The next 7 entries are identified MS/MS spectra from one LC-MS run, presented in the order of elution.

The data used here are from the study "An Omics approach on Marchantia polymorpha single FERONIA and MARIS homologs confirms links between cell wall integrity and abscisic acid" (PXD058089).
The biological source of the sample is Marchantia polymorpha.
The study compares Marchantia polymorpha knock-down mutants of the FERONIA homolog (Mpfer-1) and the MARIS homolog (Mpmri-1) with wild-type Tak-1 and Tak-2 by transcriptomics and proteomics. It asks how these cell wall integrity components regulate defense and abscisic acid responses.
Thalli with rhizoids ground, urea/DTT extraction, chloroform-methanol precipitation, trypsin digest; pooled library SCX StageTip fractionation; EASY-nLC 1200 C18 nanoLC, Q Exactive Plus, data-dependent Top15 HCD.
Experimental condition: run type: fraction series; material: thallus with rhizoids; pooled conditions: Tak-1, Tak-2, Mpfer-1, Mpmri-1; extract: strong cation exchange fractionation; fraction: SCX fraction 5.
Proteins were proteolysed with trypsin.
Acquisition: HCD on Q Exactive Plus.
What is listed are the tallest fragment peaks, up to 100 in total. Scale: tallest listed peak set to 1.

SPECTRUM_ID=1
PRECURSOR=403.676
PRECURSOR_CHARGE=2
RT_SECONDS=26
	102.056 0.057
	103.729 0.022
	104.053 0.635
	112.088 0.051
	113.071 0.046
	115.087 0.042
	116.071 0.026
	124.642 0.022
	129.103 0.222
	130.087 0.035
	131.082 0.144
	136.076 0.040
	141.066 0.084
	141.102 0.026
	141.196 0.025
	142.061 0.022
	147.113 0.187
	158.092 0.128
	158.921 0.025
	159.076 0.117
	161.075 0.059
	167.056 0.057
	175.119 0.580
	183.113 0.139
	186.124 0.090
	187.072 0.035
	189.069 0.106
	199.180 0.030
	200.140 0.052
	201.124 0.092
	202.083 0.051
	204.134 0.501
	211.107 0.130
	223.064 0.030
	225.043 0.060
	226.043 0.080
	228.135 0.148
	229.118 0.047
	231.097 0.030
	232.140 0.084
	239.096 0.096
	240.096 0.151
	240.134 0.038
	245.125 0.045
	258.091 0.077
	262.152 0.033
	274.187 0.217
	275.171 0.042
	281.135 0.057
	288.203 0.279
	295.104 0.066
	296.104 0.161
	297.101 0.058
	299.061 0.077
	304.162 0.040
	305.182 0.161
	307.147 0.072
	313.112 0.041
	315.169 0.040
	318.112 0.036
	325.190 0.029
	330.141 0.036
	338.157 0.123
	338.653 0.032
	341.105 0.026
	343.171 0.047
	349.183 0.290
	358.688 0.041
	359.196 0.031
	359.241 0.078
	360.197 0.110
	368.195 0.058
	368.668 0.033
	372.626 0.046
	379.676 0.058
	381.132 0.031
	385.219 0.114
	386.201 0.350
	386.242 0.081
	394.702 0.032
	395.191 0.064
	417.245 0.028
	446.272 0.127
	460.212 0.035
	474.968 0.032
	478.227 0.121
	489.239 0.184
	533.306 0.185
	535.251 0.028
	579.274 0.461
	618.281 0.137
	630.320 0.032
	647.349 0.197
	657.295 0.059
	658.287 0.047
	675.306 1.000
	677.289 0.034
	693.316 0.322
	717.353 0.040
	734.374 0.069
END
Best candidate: MGEEQGR [0.99]
Modified residues: none
Formula: C30H51N11O13S
Species: Marchantia polymorpha
Observed mass: 805.337 Da
Matched peaks: immonium E = 102.056, immonium M = 104.053, immonium R-NH3 = 112.088, y1-NH3 = 158.092, a2 = 161.075, y1 = 175.119, b2 = 189.069, y2 = 232.140, y4(2+) = 245.125, b3 = 318.112, y6(2+) = 338.157, y3-NH3 = 343.171, y3 = 360.197, y4 = 489.239, y5 = 618.281, y6-H2O = 657.295, y6-NH3 = 658.287, y6 = 675.306

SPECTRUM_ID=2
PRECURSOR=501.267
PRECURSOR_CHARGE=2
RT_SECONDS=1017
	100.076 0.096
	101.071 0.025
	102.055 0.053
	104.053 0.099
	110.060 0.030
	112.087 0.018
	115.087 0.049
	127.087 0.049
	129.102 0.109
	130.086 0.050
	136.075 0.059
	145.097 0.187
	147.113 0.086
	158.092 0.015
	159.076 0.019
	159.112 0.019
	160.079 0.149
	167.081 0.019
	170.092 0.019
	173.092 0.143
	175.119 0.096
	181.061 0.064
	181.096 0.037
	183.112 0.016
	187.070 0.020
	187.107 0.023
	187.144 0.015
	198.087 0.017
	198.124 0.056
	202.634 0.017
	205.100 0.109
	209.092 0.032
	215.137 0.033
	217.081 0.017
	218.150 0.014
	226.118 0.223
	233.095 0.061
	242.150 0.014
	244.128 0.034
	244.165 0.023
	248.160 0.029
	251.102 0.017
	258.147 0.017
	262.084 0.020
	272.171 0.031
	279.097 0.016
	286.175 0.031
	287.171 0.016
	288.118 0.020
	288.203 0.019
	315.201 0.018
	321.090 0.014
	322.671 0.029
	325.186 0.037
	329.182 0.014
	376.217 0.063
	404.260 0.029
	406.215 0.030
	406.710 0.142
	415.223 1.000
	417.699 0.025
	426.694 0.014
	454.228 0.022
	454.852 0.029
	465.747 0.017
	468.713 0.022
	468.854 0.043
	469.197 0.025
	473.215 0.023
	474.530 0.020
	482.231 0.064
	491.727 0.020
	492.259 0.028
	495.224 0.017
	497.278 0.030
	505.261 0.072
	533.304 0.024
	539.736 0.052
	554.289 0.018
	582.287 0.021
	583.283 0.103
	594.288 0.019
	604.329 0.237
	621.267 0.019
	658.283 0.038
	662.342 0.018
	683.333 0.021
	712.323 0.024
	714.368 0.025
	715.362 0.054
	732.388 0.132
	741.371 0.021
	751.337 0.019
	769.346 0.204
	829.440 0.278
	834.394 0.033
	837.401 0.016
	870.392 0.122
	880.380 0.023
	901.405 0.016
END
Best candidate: ATPQVEGATK [0.99]
Modified residues: none
Formula: C42H72N12O16
Species: Marchantia polymorpha
Observed mass: 1000.519 Da
Matched peaks: immonium Q = 101.071, immonium E = 102.055, y1-H2O = 129.102, y1-NH3 = 130.086, a2 = 145.097, y1 = 147.113, internal EG-CO = 159.076, b2 = 173.092, internal EG = 187.070, internal PQ-CO = 198.124, internal PQ = 226.118, a3 = 242.150, y5-H2O(2+) = 244.128, y2 = 248.160, internal PQV = 325.186, y4 = 376.217, y8-H2O(2+) = 406.215, y8-NH3(2+) = 406.710, y8(2+) = 415.223, internal PQVE = 454.228, y9(2+) = 465.747, parent-H2O(2+) = 492.259, y5 = 505.261, internal PQVEGA = 582.287, y6 = 604.329, b7 = 683.333, y7-NH3 = 715.362, y7 = 732.388, y8 = 829.440, b9-H2O = 837.401
Further peaks fit a co-eluting peptide: NM[+15.9949]YDEGDEETKR [z=3] - y1 = 175.119, b2 = 262.084, y3 = 404.260, y4 = 533.304, y5 = 662.342, y7 = 834.394

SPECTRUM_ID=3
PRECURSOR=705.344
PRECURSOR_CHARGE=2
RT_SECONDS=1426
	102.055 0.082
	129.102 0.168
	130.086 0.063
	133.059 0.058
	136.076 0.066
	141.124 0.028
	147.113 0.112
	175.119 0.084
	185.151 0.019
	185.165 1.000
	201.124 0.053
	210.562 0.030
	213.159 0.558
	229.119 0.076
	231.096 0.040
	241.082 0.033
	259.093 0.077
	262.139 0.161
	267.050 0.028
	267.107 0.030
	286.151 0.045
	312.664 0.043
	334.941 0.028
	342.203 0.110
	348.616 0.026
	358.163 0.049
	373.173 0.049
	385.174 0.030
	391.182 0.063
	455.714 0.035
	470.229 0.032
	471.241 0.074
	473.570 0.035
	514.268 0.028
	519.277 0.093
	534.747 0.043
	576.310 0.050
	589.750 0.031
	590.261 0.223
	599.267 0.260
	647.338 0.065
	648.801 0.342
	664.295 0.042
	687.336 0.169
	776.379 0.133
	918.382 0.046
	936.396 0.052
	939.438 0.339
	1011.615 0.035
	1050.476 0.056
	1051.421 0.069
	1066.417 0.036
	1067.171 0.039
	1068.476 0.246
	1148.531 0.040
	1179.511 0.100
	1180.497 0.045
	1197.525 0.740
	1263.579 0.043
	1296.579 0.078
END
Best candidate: IVEEYEQKEDK [0.99]
Modified residues: none
Formula: C61H96N14O24
Species: Marchantia polymorpha
Observed mass: 1408.673 Da
Matched peaks: immonium E = 102.055, y1-H2O = 129.102, y1-NH3 = 130.086, immonium Y = 136.076, y1 = 147.113, a2 = 185.165, internal VE-CO = 201.124, b2 = 213.159, internal VE = 229.119, internal EE-CO = 231.096, internal EE-H2O = 241.082, internal EE = 259.093, y2 = 262.139, b3 = 342.203, internal VEE = 358.163, y3-H2O = 373.173, y3 = 391.182, y7(2+) = 470.229, b4 = 471.241, y4 = 519.277, y8(2+) = 534.747, y9-H2O(2+) = 590.261, y9(2+) = 599.267, y5 = 647.338, y10(2+) = 648.801, y6 = 776.379, y7 = 939.438, y8-H2O = 1050.476, y8 = 1068.476, b9 = 1148.531, y9-H2O = 1179.511, y9-NH3 = 1180.497, y9 = 1197.525, b10 = 1263.579, y10 = 1296.579

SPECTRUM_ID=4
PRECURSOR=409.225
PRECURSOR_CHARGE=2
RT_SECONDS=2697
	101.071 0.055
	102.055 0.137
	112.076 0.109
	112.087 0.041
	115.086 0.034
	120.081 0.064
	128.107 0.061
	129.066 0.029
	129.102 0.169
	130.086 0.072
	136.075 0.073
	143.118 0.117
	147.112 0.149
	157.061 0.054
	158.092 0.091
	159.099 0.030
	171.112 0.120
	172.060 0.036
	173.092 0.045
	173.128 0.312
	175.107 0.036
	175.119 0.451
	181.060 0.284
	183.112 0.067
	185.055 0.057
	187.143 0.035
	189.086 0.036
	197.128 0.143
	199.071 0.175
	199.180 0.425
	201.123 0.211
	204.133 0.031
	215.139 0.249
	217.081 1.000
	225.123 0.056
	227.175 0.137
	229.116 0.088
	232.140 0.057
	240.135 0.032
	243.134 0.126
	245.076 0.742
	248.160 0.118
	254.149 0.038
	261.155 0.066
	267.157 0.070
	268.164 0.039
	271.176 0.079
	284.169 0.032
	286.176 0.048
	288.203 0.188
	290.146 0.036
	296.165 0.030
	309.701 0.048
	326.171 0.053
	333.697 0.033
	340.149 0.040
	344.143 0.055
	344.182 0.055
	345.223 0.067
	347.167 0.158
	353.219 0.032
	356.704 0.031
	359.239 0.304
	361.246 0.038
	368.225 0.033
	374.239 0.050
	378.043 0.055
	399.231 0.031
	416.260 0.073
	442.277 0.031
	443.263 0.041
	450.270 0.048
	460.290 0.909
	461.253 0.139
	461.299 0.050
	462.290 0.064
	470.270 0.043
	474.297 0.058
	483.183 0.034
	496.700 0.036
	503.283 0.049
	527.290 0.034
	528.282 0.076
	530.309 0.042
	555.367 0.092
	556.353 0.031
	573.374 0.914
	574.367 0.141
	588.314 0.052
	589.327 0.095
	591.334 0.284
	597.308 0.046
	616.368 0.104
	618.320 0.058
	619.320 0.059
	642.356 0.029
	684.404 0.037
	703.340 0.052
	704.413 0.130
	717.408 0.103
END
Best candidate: DELTALR [0.98]
Modified residues: none
Formula: C34H60N10O13
Observed mass: 816.435 Da
Matched peaks: immonium E = 102.055, immonium R-NH3 = 112.087, y1-NH3 = 158.092, internal TA = 173.092, y1 = 175.119, internal LT-CO = 187.143, internal LT-H2O = 197.128, internal LT = 215.139, a2 = 217.081, internal EL-H2O = 225.123, internal EL = 243.134, b2 = 245.076, internal LTA-H2O = 268.164, y2-NH3 = 271.176, internal LTA = 286.176, y2 = 288.203, internal ELT-H2O = 326.171, b3-H2O = 340.149, internal ELT = 344.182, y3 = 359.239, y4-H2O = 442.277, y4-NH3 = 443.263, y4 = 460.290, y5-H2O = 555.367, y5 = 573.374, y6-H2O = 684.404
Further peaks fit a co-eluting peptide: VTLELGGK [z=2] - y1 = 147.112, b2 = 201.123, y2 = 204.133, y3 = 261.155, y4 = 374.239, y5 = 503.283, y6 = 616.368, y7 = 717.408

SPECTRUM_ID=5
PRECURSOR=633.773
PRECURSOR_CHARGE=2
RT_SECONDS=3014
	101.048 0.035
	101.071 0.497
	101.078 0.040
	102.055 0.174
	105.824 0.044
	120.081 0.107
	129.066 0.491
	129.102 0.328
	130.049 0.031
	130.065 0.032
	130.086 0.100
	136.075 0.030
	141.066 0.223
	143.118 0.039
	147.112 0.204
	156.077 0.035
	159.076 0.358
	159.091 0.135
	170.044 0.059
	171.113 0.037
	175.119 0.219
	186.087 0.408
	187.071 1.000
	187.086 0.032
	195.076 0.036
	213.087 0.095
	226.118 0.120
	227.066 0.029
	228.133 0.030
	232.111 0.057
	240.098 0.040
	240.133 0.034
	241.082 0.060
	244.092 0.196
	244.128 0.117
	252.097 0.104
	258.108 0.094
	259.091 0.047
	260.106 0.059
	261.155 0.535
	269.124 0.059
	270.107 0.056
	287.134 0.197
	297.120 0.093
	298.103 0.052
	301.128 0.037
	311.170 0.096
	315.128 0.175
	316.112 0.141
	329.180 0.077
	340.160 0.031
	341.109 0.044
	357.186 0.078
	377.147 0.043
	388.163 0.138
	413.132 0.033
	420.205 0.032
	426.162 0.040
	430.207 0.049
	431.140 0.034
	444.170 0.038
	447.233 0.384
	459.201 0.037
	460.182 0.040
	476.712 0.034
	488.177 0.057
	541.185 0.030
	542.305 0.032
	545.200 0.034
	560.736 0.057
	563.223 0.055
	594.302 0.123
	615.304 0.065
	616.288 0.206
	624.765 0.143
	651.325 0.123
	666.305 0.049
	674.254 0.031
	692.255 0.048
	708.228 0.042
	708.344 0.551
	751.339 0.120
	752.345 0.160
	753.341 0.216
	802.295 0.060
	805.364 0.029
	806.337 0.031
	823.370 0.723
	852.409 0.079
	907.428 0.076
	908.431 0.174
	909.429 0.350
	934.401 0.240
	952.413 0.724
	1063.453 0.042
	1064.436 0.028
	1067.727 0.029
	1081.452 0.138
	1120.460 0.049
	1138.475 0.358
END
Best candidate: GAGEEDGGFWNK [0.99]
Modified residues: none
Formula: C55H75N15O20
Observed mass: 1265.531 Da
Matched peaks: a2 = 101.071, immonium E = 102.055, immonium F = 120.081, b2 = 129.066, y1-H2O = 129.102, y1-NH3 = 130.086, y1 = 147.112, internal GE-CO = 159.076, immonium W = 159.091, b3 = 186.087, internal GE = 187.071, internal AGE-H2O = 240.098, internal EE-H2O = 241.082, y2-NH3 = 244.128, internal AGE = 258.108, internal EE = 259.091, y2 = 261.155, a4 = 287.134, b4-H2O = 297.120, internal GEE-H2O = 298.103, internal WN = 301.128, b4 = 315.128, internal GEE = 316.112, internal DGGF = 377.147, b5-H2O = 426.162, y3-NH3 = 430.207, internal GEED = 431.140, b5 = 444.170, y3 = 447.233, y8(2+) = 476.712, b6-H2O = 541.185, y10-H2O(2+) = 560.736, y4 = 594.302, parent-H2O(2+) = 624.765, y5 = 651.325, y6 = 708.344, b9-H2O = 802.295, y7-H2O = 805.364, y7-NH3 = 806.337, y7 = 823.370, y8-H2O = 934.401, y8 = 952.413, y9-H2O = 1063.453, y9-NH3 = 1064.436, y9 = 1081.452, y10-H2O = 1120.460, y10 = 1138.475

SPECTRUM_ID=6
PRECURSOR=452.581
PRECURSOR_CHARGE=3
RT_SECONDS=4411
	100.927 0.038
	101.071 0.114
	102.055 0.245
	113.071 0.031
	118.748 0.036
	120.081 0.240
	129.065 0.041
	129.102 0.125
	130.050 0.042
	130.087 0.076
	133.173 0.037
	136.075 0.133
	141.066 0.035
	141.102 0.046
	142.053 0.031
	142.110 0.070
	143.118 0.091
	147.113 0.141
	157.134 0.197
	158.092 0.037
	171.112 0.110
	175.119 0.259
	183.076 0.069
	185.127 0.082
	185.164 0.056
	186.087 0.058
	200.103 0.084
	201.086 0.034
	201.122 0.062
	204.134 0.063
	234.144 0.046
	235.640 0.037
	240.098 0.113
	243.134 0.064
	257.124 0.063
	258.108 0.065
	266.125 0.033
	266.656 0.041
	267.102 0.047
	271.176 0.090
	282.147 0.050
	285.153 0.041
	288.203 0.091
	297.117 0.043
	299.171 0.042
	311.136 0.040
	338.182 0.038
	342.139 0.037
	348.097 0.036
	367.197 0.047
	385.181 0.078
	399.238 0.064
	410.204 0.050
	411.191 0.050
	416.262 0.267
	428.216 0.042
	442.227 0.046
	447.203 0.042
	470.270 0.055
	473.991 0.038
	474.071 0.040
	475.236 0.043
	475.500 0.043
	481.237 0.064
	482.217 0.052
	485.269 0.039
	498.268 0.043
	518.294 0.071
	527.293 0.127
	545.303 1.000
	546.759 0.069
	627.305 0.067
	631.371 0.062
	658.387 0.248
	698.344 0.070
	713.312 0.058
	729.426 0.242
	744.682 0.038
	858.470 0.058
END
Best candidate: AQQGLEAIEQLR [0.99]
Modified residues: none
Formula: C57H98N18O20
Observed mass: 1354.721 Da
Matched peaks: immonium Q = 101.071, immonium E = 102.055, internal GL-CO = 143.118, internal AI-CO = 157.134, y1-NH3 = 158.092, internal GL = 171.112, y1 = 175.119, b2-NH3 = 183.076, internal AI = 185.127, internal QG = 186.087, b2 = 200.103, internal EA = 201.086, internal EQ-H2O = 240.098, internal LE = 243.134, internal QQ = 257.124, internal EQ = 258.108, y2-NH3 = 271.176, y2 = 288.203, internal QGL = 299.171, b3-NH3 = 311.136, b4 = 385.181, y3-NH3 = 399.238, y3 = 416.262, internal QGLE = 428.216, internal AIEQ = 442.227, a5 = 470.270, b5-NH3 = 481.237, b5 = 498.268, y4-H2O = 527.293, y4 = 545.303, b6 = 627.305, y5 = 658.387, b7 = 698.344, y6 = 729.426, y7 = 858.470

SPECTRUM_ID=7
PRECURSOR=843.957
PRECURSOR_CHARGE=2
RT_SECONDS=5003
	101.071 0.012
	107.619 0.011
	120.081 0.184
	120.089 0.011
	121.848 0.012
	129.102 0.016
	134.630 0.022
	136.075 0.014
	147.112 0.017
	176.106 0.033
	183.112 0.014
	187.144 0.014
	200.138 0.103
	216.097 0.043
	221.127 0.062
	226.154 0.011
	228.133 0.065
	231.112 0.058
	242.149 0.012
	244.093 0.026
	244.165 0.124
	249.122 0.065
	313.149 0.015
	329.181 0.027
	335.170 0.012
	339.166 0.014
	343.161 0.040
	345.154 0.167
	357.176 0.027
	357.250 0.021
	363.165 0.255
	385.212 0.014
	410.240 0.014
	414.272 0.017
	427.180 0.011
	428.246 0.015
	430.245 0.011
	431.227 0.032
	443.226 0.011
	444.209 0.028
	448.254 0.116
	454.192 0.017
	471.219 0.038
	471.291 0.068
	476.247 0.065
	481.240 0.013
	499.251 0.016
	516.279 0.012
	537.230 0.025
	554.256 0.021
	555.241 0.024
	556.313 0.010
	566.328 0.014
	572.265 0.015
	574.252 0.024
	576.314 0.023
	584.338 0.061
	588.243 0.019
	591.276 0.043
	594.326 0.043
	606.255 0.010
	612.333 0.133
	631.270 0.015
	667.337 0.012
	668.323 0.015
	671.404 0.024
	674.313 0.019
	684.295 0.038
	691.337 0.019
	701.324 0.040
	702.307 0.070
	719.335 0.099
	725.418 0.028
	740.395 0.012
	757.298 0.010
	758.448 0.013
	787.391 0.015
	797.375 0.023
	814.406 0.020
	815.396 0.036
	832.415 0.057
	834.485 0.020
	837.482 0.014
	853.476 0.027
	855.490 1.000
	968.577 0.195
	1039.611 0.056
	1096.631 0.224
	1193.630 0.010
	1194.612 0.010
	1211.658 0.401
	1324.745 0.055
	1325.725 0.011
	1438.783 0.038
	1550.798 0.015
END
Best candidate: FTNIDGAIPSSLGGLPK [0.99]
Modified residues: none
Formula: C76H123N19O24
Species: Marchantia polymorpha
Observed mass: 1685.899 Da
Matched peaks: immonium F = 120.081, y1-H2O = 129.102, y1 = 147.112, internal NI-CO = 200.138, internal TN = 216.097, a2 = 221.127, y2-H2O = 226.154, internal NI = 228.133, b2-H2O = 231.112, internal GAI = 242.149, internal DGA = 244.093, y2 = 244.165, b2 = 249.122, internal TNI = 329.181, a3 = 335.170, internal NID = 343.161, b3-H2O = 345.154, internal IDGA = 357.176, y3 = 357.250, b3 = 363.165, y4 = 414.272, y9(2+) = 428.246, internal TNID = 444.209, a4 = 448.254, y5 = 471.291, b4 = 476.247, internal PSSLGG = 499.251, b5-NH3 = 574.252, b5 = 591.276, b6-NH3 = 631.270, y7 = 671.404, a7 = 691.337, b7-H2O = 701.324, b7-NH3 = 702.307, b7 = 719.335, b8-H2O = 814.406, b8-NH3 = 815.396, b8 = 832.415, y9-H2O = 837.482, y9 = 855.490, y10 = 968.577, y11 = 1039.611, y12 = 1096.631, y13 = 1211.658, y14 = 1324.745, y15 = 1438.783